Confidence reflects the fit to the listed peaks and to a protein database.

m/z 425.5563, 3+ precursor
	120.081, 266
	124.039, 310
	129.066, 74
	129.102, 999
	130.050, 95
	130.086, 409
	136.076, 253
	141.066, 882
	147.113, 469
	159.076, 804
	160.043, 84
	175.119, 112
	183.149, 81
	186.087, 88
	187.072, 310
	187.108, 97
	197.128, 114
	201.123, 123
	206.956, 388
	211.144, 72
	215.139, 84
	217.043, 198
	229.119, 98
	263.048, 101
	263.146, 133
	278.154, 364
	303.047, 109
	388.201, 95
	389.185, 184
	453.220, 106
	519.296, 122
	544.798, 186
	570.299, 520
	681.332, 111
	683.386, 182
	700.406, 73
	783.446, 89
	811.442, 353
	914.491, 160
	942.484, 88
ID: GEGQRIDIQMK
Posterior probability: 90%
Modified residues: none
Monoisotopic mass: 1273.6449 Da
Bond coverage: 4 of 10
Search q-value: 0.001
Species: Homo sapiens
Measured neutral mass: 1273.647 Da
Order not shown by the fragments: G1-E2, G3-D7, I8-Q9
Marked peaks: 147.113 y1, 278.154 y2, 519.296 y4, 544.798 y9^2, 187.072 b2, 129.102 y1-18, 130.086 y1-17, 388.201 y3-18, 389.185 y3-17, 159.076 a2

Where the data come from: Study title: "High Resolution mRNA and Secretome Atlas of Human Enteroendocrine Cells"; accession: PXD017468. This one is from Homo sapiens. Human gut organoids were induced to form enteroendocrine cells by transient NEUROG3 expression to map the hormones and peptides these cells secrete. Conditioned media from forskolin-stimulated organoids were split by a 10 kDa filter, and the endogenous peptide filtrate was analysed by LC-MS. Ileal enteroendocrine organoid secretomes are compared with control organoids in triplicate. Conditions of this sample: material: organoid conditioned medium; treatment: forskolin; dose: 10 µM; time: 24 h secretion after 5 days differentiation; extract: 10 kDa filtrate, endogenous peptides. Cleaved with trypsin. Mass spectrometer: Q Exactive HF. Fragmentation method: HCD.